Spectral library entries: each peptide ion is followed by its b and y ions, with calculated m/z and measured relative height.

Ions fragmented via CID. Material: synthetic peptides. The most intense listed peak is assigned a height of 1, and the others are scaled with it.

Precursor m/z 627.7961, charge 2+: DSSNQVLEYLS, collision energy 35
(203.066, 0.11) (b2) / (219.134, 0.16) (y2) / (290.098, 0.05) (b3) / (382.197, 0.33) (y3) /
(404.141, 0.05) (b4) / (511.240, 0.73) (y4) / (532.200, 0.59) (b5) / (631.268, 0.03) (b6) /
(723.392, 0.38) (y6) / (744.352, 0.75) (b7) / (851.451, 0.05) (y7) / (873.395, 0.53) (b8) /
(965.494, 0.08) (y8) / (1036.458, 1.00) (b9) / (1052.526, 0.12) (y9) / (1149.542, 0.10) (b10)

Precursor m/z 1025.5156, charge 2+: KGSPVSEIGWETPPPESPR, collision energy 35
(359.204, 0.07) (y3) / (370.208, 0.01) (b4) / (428.232, 0.01) (b9++) / (469.277, 0.02) (b5) /
(488.246, 0.01) (y4) / (505.251, 0.01) (y9++) / (521.272, 0.01) (b10++) / (556.309, 0.02) (b6) /
(585.299, 0.08) (y5) / (598.291, 0.01) (y10++) / (636.317, 0.02) (b12++) / (682.352, 0.14) (y6) /
(683.344, 0.06) (y12++) / (685.352, 0.07) (b7) / (733.370, 0.01) (b14++) / (747.865, 0.01) (y13++) /
(779.405, 1.00) (y7) / (791.381, 0.01) (y14++) / (798.436, 0.17) (b8) / (846.417, 0.01) (b16++) /
(855.457, 0.07) (b9) / (880.452, 0.38) (y8) / (889.441, 0.03) (y16++) / (889.933, 0.03) (b17++) /
(932.957, 0.02) (y17++) / (938.460, 0.01) (b18++) / (961.468, 0.07) (y18++) / (1009.495, 0.22) (y9) /
(1041.536, 0.05) (b10) / (1170.579, 0.16) (b11) / (1195.574, 0.14) (y10) / (1252.596, 0.43) (y11) /
(1271.627, 0.34) (b12) / (1365.680, 0.14) (y12) / (1368.679, 0.04) (b13) / (1465.732, 0.02) (b14) /
(1494.722, 0.05) (y13) / (1562.785, 0.01) (b15) / (1581.754, 0.08) (y14) / (1680.823, 0.01) (y15) /
(1691.828, 0.06) (b16) / (1777.875, 0.04) (y16) / (1778.859, 0.06) (b17) / (1864.908, 0.01) (y17) /
(1875.912, 0.01) (b18) / (1921.929, 0.01) (y18)

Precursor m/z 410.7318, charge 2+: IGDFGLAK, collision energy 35
(147.113, 0.02) (y1) / (171.113, 0.13) (b2) / (218.150, 0.04) (y2) / (268.166, 0.01) (y5++) /
(286.140, 0.09) (b3) / (325.679, 0.01) (y6++) / (331.234, 0.01) (y3) / (354.190, 0.01) (y7++) /
(388.255, 0.09) (y4) / (433.208, 0.01) (b4) / (490.230, 0.01) (b5) / (535.324, 0.15) (y5) /
(603.314, 0.03) (b6) / (650.351, 0.53) (y6) / (674.351, 0.03) (b7) / (707.372, 1.00) (y7)

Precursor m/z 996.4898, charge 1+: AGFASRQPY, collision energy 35
(279.134, 0.01) (y2) / (347.171, 0.04) (b4) / (407.193, 0.01) (y3) / (434.203, 0.05) (b5) /
(563.294, 0.05) (y4) / (590.305, 1.00) (b6) / (650.326, 0.04) (y5) / (718.363, 0.49) (b7) /
(721.363, 0.05) (y6) / (815.416, 0.08) (b8) / (868.431, 0.06) (y7) / (925.453, 0.02) (y8)

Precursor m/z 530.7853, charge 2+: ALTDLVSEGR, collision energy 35
(175.119, 0.03) (y1) / (185.128, 0.11) (b2) / (232.140, 0.14) (y2) / (274.145, 0.01) (y5++) /
(286.176, 0.10) (b3) / (361.183, 0.21) (y3) / (388.201, 0.01) (y7++) / (401.203, 0.10) (b4) /
(438.725, 0.27) (y8++) / (448.215, 1.00) (y4) / (495.267, 0.04) (y9++) / (514.287, 0.44) (b5) /
(547.283, 0.75) (y5) / (613.356, 0.68) (b6) / (660.367, 0.17) (y6) / (700.388, 0.14) (b7) /
(775.394, 0.20) (y7) / (829.430, 0.10) (b8) / (876.442, 0.64) (y8) / (886.452, 0.03) (b9) /
(989.526, 0.01) (y9)

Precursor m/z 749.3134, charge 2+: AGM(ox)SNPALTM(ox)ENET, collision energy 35
(249.108, 0.01) (y2) / (276.101, 0.01) (b3) / (363.133, 0.02) (b4) / (363.151, 0.02) (y3) /
(477.176, 0.19) (b5) / (492.194, 0.02) (y4) / (574.229, 0.01) (b6) / (639.229, 0.12) (y5) /
(645.266, 0.13) (b7) / (740.277, 1.00) (y6) / (758.350, 0.31) (b8) / (853.361, 0.13) (y7) /
(859.398, 0.10) (b9) / (924.398, 0.01) (y8) / (1006.433, 0.05) (b10) / (1021.451, 0.44) (y9) /
(1135.476, 0.06) (b11) / (1135.494, 0.06) (y10) / (1222.526, 0.01) (y11) / (1249.519, 0.03) (b12) /
(1378.561, 0.01) (b13)

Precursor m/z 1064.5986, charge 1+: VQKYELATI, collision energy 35
(304.187, 0.01) (y3) / (356.229, 0.03) (b3) / (417.271, 0.01) (y4) / (519.293, 0.13) (b4) /
(546.313, 0.01) (y5) / (648.335, 0.17) (b5) / (709.377, 0.03) (y6) / (761.419, 0.51) (b6) /
(832.456, 1.00) (b7) / (837.472, 0.21) (y7) / (933.504, 0.85) (b8) / (965.530, 0.01) (y8)

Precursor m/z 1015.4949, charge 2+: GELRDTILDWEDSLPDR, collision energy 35
(300.155, 0.01) (b3) / (387.199, 0.04) (y3) / (456.257, 0.02) (b4) / (500.283, 0.03) (y4) /
(507.267, 0.01) (b9++) / (509.235, 0.01) (y8++) / (571.283, 0.08) (b5) / (587.315, 0.60) (y5) /
(600.306, 0.01) (b10++) / (664.828, 0.01) (b11++) / (672.331, 0.01) (b6) / (702.342, 0.10) (y6) /
(730.357, 0.01) (y12++) / (765.857, 0.01) (b13++) / (785.415, 0.02) (b7) / (822.399, 0.01) (b14++) /
(831.384, 0.02) (y7) / (865.921, 0.01) (y14++) / (870.926, 0.05) (b15++) / (898.499, 0.05) (b8) /
(922.463, 1.00) (y15++) / (928.439, 0.01) (b16++) / (986.984, 0.02) (y16++) / (1013.526, 0.01) (b9) /
(1017.464, 0.03) (y8) / (1132.491, 0.06) (y9) / (1199.605, 0.01) (b10) / (1245.575, 0.05) (y10) /
(1328.648, 0.05) (b11) / (1358.659, 0.02) (y11) / (1443.675, 0.45) (b12) / (1459.706, 0.10) (y12) /
(1530.707, 0.01) (b13) / (1574.733, 0.03) (y13) / (1643.791, 0.06) (b14) / (1740.844, 0.01) (b15) /
(1855.871, 0.11) (b16)

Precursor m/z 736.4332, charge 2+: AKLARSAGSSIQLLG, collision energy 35
(302.207, 0.01) (y3) / (313.223, 0.01) (b3) / (349.719, 0.01) (b7++) / (384.261, 0.01) (b4) /
(430.266, 0.02) (y4) / (465.262, 0.01) (b10++) / (521.804, 0.02) (b11++) / (540.362, 0.02) (b5) /
(580.325, 0.01) (y12++) / (585.833, 0.12) (b12++) / (627.394, 0.01) (b6) / (630.382, 0.01) (y6) /
(642.375, 0.40) (b13++) / (698.917, 1.00) (b14++) / (717.414, 0.01) (y7) / (755.452, 0.02) (b8) /
(774.436, 0.01) (y8) / (842.484, 0.03) (b9) / (845.473, 0.01) (y9) / (929.516, 0.01) (b10) /
(932.505, 0.01) (y10) / (1042.600, 0.07) (b11) / (1088.606, 0.01) (y11) / (1159.643, 0.01) (y12) /
(1170.659, 0.04) (b12) / (1272.727, 0.02) (y13) / (1283.743, 0.01) (b13)